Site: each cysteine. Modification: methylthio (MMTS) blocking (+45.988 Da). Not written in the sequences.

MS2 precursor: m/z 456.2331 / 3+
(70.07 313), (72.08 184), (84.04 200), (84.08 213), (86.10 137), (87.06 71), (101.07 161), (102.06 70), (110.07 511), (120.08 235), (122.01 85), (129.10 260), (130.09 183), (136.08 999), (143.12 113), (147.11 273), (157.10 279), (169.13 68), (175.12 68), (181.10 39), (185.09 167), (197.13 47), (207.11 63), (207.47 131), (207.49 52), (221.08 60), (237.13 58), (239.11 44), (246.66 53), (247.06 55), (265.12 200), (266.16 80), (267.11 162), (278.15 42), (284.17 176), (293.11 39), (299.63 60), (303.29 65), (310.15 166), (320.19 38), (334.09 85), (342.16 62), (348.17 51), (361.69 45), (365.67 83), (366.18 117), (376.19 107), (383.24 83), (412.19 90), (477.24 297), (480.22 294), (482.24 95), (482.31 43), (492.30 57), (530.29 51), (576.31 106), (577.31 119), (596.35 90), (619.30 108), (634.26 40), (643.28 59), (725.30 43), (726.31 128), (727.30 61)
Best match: HEVNYQNVVHK (99%)
Elemental formula: C60H91N19O18; Error: -1.1 ppm; Share of listed intensity explained: 51%; Bond coverage: 9 of 10; Source protein: Zinc finger MYM-type protein 4 (Zmym4, A2A791); Taxon: Mus musculus; Order taken from the database: H1-E2
What each peak is:
147.11 → y(1)
284.17 → y(2)
383.24 → y(3)
482.31 → y(4)
596.35 → y(5)
267.11 → b(2)
366.18 → b(3)
480.22 → b(4)
643.28 → b(5)
129.10 → y(1)-H2O
130.09 → y(1)-NH3
266.16 → y(2)-H2O
348.17 → b(3)-H2O
239.11 → a(2)
72.08 → imm. V
84.04 → imm. E-H2O
84.08 → imm. K-NH3
87.06 → imm. N
101.07 → imm. Q
102.06 → imm. E
110.07 → imm. H
136.08 → imm. Y
Probably co-isolated: SPCVTGSGR (2+, m/z 455.20): y(1) 175.12, b(2) 185.09, b(3) 334.09, y(4) 376.19, y(5) 477.24, y(6) 576.31, y(7) 725.30

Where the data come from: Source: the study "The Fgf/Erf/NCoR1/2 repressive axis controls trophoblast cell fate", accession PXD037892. Derived from Mus musculus. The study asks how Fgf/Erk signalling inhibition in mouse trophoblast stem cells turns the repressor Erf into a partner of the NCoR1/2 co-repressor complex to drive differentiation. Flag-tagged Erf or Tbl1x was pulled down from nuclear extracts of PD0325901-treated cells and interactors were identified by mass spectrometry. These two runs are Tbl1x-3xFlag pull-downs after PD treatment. Recorded for this sample: strain: TSGFP trophoblast stem cell line; material: trophoblast stem cells; genotype: Tbl1x-3xFlag overexpression; treatment: PD0325901; dose: 3 µM; extract: anti-FLAG co-immunoprecipitation of nuclear extract, on-bead digest; method: Q Exactive HF. Digestion was done with trypsin. How were the ions fragmented? By HCD.